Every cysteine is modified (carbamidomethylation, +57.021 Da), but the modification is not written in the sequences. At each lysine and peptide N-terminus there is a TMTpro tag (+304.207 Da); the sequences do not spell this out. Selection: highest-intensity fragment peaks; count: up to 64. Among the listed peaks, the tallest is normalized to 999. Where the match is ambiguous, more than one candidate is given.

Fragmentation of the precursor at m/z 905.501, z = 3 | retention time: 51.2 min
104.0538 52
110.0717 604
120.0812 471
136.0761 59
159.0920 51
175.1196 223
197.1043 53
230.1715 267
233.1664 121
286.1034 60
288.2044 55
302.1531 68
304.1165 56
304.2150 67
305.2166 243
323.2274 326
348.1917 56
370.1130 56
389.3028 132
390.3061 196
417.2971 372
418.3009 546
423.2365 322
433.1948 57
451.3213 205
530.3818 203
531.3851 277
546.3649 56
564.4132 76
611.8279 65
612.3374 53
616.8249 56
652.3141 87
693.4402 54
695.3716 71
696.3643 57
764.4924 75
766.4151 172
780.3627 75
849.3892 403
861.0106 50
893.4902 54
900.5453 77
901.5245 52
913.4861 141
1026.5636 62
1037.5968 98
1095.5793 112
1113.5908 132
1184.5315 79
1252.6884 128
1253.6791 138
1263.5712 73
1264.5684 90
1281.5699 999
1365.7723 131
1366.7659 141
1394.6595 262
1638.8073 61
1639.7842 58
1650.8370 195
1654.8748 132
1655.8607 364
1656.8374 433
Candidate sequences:
#1 FENAFLSHVISQHQSLLGNIR [very strong, 99%]
Elemental formula: C116[13C]7H193N33[15N]2O34
Share of listed intensity explained: 29%
Bond coverage: 11 of 20
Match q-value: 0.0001
Protein: ATP synthase F(1) complex subunit alpha, mitochondrial (Atp5f1a, Q03265)
Position in protein: 507-527
Organism: Mus musculus
Ions assigned:
110.07  Imm-H
120.08  Imm-F
305.22  intact tag
175.12  y1
766.42  b4
1366.77  y12 13C
913.49  b5
1113.59  b7
1365.77  y12
1252.69  y11
1095.58  b7-H2O
1037.60  y9
900.55  y8
695.37  b3
1026.56  b6
348.19  int(FLS)
616.82  b8-H2O^2
288.20  y2
901.52  y16^2

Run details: The sample was sourced from Mus musculus. The sample: material: medial prefrontal cortex. The sample was digested using trypsin. Instrument for these spectra: Orbitrap Fusion Lumos.